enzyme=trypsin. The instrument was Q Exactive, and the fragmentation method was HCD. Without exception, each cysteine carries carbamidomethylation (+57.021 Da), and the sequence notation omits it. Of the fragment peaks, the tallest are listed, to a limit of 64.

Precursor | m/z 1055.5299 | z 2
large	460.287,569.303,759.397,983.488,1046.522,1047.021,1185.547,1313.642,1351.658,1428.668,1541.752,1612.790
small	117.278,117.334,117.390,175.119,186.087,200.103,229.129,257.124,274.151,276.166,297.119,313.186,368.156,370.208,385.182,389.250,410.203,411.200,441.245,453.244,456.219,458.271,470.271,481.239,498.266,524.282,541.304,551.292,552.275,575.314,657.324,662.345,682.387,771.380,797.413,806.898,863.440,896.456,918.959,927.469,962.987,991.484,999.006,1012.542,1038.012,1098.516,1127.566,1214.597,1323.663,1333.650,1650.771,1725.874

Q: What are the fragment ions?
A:
m/z 759.397: y7
m/z 460.287: y4
m/z 983.488: y9
m/z 1313.642: y12
m/z 1185.547: y11
m/z 1047.021: prec-17^2+
m/z 1428.668: y13
m/z 1612.790: y15
m/z 1351.658: b14
m/z 1541.752: y14
m/z 1046.522: prec-18^2+
m/z 569.303: b7
m/z 1127.566: b12
m/z 257.124: b4
m/z 481.239: b6-17
m/z 498.266: b6
m/z 1098.516: y10
m/z 896.456: y8
m/z 385.182: b5
m/z 806.898: y15^2+
m/z 175.119: y1
m/z 863.440: y16^2+
m/z 1650.771: b17
m/z 682.387: b8
m/z 797.413: b9
m/z 1725.874: y16
m/z 186.087: b3
m/z 962.987: y18^2+
m/z 552.275: b7-17
m/z 927.469: y17^2+
m/z 918.959: y17-17^2+
m/z 1012.542: b11
m/z 470.271: a6
m/z 368.156: b5-17
m/z 229.129: a4
m/z 276.166: y2
m/z 771.380: y14^2+
m/z 657.324: y12^2+
m/z 1333.650: b14-18
m/z 200.103: int AQ
m/z 1323.663: a14
m/z 541.304: a7
m/z 389.250: y3
m/z 1214.597: b13
m/z 662.345: y6
m/z 551.292: b7-18
m/z 313.186: int AQL
m/z 575.314: y5

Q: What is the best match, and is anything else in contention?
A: GGAAQLALDKSDSHPSDALTR (prob. 99%)

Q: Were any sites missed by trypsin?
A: 1 missed, following K10.